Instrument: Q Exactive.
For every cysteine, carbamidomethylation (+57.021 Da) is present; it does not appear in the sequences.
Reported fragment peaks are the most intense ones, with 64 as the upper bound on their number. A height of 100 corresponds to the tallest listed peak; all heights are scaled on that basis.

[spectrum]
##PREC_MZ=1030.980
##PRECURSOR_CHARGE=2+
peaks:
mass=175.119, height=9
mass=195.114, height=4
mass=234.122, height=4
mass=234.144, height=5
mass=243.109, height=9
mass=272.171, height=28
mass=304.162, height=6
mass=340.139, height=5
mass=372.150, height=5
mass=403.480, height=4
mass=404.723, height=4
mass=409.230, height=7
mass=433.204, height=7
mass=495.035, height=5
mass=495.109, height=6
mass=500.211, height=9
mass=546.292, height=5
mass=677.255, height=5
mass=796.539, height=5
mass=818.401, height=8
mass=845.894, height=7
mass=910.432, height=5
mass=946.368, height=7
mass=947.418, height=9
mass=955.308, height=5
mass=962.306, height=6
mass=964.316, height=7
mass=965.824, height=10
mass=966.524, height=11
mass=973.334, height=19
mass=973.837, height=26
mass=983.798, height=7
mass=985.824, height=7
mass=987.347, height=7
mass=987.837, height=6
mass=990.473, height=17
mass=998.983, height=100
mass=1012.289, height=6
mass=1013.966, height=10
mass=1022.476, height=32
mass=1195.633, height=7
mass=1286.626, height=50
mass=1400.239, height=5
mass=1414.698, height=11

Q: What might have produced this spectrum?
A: NQEQM[Oxidation]KPLEEKQEEER
Confidence: 99%

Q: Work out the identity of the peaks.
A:
175.12  y1
243.11  b2
304.16  y2
372.15  b3
433.20  y3
500.21  b4
818.40  y6
998.98  p-CH4SO^2
1022.48  p-NH3^2
1286.63  y10

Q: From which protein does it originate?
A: 26S proteasome regulatory subunit 4 (PSMC1, P62191), residues 81 to 96.

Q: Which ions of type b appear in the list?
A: b2, b3 and b4.

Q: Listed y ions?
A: y1, y2, y3, y6 and y10.